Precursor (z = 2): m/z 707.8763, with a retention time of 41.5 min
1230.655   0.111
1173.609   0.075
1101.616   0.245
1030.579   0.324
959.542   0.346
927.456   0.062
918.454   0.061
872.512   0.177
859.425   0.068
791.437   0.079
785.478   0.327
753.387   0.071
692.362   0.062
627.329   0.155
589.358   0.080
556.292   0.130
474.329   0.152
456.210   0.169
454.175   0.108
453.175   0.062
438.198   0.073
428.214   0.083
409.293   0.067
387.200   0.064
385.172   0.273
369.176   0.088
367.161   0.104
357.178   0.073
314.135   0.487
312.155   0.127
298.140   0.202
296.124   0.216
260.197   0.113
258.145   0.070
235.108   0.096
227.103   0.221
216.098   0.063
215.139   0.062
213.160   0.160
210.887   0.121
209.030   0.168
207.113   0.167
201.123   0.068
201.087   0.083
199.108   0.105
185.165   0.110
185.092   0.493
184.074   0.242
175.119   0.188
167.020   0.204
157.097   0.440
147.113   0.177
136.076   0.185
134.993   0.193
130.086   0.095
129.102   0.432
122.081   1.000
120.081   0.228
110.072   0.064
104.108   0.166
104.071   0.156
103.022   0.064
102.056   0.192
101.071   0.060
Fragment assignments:
y1 147.113
y2 260.197
y4 474.329
y5 589.358
y7 785.478
y8 872.512
y9 959.542
y10 1030.579
y11 1101.616
y12 1230.655
b2 185.092
b3 314.135
b4 385.172
b5 456.210
y1-H2O 129.102
y1-NH3 130.086
b3-H2O 296.124
b4-H2O 367.161
b5-H2O 438.198
a2 157.097
a4 357.178
a5 428.214
int. PE-CO 199.108
int. EA 201.087
int. TL 215.139
int. PE 227.103
int. PEA 298.140
int. PVD 312.155
int. PEAA 369.176
imm(E) 102.056
Plausible peptides:
1) SPEAASSPVDTLLK [0.99]
Elemental formula: C61H103N15O23
Cleavages seen: 10 of 13
Neutral mass: 1413.738 Da

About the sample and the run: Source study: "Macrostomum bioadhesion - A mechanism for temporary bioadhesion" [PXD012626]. Organism of origin: Macrostomum lignano. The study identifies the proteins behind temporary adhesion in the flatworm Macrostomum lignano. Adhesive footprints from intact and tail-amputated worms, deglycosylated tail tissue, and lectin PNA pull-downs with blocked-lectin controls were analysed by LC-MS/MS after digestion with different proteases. The sample: strain: DV1. Protease: trypsin. Tandem mass spectra were obtained on Q Exactive by means of HCD fragmentation.